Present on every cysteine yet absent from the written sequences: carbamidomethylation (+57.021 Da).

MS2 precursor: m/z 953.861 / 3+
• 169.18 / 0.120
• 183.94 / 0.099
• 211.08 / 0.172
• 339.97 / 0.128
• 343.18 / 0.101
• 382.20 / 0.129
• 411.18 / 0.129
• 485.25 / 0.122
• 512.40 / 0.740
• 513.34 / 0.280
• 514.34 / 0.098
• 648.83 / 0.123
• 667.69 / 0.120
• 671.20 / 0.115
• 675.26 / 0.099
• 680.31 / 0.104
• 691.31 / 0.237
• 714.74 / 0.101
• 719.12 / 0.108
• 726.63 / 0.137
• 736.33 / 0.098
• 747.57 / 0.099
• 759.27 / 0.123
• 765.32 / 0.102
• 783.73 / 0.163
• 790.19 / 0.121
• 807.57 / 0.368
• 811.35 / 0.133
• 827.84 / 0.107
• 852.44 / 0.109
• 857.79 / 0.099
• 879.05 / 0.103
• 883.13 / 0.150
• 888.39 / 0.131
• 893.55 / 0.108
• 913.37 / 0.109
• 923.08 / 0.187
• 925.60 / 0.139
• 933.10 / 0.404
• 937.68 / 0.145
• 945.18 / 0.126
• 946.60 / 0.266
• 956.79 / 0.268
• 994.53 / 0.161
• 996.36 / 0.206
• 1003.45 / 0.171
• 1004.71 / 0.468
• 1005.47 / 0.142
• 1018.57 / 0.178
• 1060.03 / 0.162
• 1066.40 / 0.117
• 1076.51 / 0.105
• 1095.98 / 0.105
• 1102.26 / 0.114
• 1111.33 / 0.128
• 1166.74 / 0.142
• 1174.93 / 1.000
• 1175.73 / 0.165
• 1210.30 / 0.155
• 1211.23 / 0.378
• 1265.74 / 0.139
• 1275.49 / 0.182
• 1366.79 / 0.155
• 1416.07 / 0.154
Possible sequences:
- TPIEAPDQPPGSFANVVDKVKPGVVAVK | 0.60
Precursor neutral mass: 2858.561 Da
Identified fragments:
y14++: 726.63
y17++ +SFA: 879.05
y20++ +PPG: 1004.71
y23++ +PDQ: 1174.93
y23+++: 783.73
y24++ +A: 1210.30
y24+++: 807.57
b5: 512.40
b8 +PDQ: 852.44
b16++: 811.35
b21++: 1095.98
b5 M+1: 513.34

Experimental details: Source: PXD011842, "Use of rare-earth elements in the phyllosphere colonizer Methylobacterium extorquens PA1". The analysed material came from Methylorubrum extorquens PA1. Protease for the digest: trypsin. Spectra were recorded on Orbitrap Fusion using HCD fragmentation. Low-resolution MS/MS; allow 0.5 m/z on fragment masses.